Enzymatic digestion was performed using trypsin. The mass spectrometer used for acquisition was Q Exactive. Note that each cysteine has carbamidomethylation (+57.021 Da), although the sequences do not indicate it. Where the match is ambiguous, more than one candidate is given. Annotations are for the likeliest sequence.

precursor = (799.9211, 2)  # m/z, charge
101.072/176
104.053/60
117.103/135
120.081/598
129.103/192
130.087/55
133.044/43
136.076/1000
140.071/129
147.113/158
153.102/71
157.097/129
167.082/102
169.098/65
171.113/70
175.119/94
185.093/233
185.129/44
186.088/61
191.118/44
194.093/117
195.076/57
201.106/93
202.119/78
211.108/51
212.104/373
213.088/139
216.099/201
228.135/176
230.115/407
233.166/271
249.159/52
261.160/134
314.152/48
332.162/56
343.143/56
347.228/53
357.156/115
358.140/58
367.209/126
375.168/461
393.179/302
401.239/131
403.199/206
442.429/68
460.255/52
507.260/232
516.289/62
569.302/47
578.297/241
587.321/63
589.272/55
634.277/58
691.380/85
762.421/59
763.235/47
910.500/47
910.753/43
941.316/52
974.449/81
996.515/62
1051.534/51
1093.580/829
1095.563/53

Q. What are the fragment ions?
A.
y1: 147.113
y3: 347.228
y4: 507.260
y5: 578.297
y6: 691.380
y7: 762.421
y9: 996.515
y10: 1093.580
b2: 230.115
b3: 393.179
y1-18: 129.103
y1-17: 130.087
b2-18: 212.104
b2-17: 213.088
b3-18: 375.168
a1: 101.072
a2: 202.119
PS-28 internal: 157.097
PS-18 internal: 167.082
PS internal: 185.093
AL internal: 185.129
PSF-18 internal: 314.152
PSF internal: 332.162
PSFA internal: 403.199
PSFALA internal: 587.321
F immonium: 120.081
C(cam) immonium: 133.044
Y immonium: 136.076

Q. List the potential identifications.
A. QTYIPSFALACSIK (confident, 99%)

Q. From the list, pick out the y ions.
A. y1, y3, y4, y5, y6, y7, y9 and y10.